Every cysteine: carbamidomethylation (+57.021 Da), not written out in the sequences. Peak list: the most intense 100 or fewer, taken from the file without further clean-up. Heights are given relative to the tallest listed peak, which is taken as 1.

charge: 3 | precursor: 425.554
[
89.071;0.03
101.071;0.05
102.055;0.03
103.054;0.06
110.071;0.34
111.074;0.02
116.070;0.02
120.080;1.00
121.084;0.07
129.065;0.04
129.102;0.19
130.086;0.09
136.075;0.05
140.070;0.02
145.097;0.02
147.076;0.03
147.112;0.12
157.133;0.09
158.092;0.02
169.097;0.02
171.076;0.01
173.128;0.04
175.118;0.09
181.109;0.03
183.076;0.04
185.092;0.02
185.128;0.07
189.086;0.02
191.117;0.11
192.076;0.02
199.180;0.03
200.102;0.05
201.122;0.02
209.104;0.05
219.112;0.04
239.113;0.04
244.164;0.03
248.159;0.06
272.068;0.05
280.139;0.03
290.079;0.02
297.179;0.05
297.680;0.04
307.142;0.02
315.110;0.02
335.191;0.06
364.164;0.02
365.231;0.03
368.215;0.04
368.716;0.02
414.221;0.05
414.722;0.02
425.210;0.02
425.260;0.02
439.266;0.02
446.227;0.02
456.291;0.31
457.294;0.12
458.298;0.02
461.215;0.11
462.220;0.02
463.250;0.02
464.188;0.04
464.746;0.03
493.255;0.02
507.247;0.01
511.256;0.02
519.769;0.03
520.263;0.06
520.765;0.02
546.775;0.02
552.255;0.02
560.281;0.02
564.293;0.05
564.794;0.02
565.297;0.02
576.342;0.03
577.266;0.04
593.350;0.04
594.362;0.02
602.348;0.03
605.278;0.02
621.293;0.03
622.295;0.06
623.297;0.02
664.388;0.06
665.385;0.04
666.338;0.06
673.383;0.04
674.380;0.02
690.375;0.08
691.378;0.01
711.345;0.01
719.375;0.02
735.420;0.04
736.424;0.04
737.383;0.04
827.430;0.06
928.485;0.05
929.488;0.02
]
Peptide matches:
#1 FAQTHNLQSTK - 99%
Mods: none
Molecular formula: C55H87N17O18
Explained intensity: 52%
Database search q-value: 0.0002
Protein: Coiled-coil domain-containing protein 81 (MEDL_35641, A0A8S3SV20)
Protein positions: 84-94
Taxon: Mytilus edulis
Precursor neutral mass: 1273.640 Da
Order taken from the database: N6-L7
Matched peaks:
147.112 y1
248.159 y2
335.191 y3
463.250 y4
690.375 y6
827.430 y7
414.221 y7++
928.485 y8
464.746 y8++
564.293 y10++
219.112 b2
129.102 y1-H2O
130.086 y1-NH3
116.070 y2-NH3++
446.227 y4-NH3
519.769 y9-H2O++
520.263 y9-NH3++
191.117 a2
171.076 int ST-H2O
189.086 int ST
200.102 int AQ
239.113 int TH
101.071 Q immonium
110.071 H immonium
120.080 F immonium
111.074 H immonium iso1
121.084 F immonium iso1
414.722 y7++ iso1
520.765 y9-NH3++ iso1
564.794 y10++ iso1
565.297 y10++ iso2
691.378 y6 iso1
929.488 y8 iso1
Further peaks fit a co-eluting peptide: IAAHPALR, charge 2, m/z 424.76; its peaks: y1 175.118, b2 185.128, y4 456.291, y5 593.350, y6 664.388, y7 735.420

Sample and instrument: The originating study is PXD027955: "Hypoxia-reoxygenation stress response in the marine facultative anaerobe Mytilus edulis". Organism: Mytilus edulis. Recorded for this sample: material: digestive gland mitochondria; extract: phosphoprotein enrichment; treatment: normoxic control. Protease used: trypsin. The mass spectrometer used for acquisition was Q Exactive.